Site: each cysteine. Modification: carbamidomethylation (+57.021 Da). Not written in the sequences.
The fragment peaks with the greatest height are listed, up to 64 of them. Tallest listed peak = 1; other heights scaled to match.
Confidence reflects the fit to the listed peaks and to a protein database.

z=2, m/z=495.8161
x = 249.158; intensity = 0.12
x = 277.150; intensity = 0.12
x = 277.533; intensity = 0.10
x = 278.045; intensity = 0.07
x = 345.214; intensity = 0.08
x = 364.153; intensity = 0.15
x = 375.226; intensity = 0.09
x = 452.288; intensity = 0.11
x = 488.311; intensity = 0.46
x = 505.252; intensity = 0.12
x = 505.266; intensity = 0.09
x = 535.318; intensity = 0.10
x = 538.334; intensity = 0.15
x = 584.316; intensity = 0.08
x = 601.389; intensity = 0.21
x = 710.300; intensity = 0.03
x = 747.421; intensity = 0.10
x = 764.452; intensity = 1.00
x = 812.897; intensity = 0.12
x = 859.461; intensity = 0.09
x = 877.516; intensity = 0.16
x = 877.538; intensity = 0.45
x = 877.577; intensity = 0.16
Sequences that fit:
1. ILYILDKI (prob. 99%)
Formula: C49H83N9O12
Theoretical neutral mass: 989.6161 Da
Intensity explained: 58%
Bond coverage: 5 of 7
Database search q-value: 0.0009
Observed mass: 989.618 Da
Stretches of unproven order: D6-I8
Marked peaks:
375.23: y3
488.31: y4
505.27: internal YILD
601.39: y5
747.42: y6-NH3
764.45: y6
877.54: y7

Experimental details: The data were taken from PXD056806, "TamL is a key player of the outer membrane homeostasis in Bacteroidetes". The sample was taken from Flavobacterium johnsoniae. Digested with trypsin. The mass spectrometer was timsTOF Pro.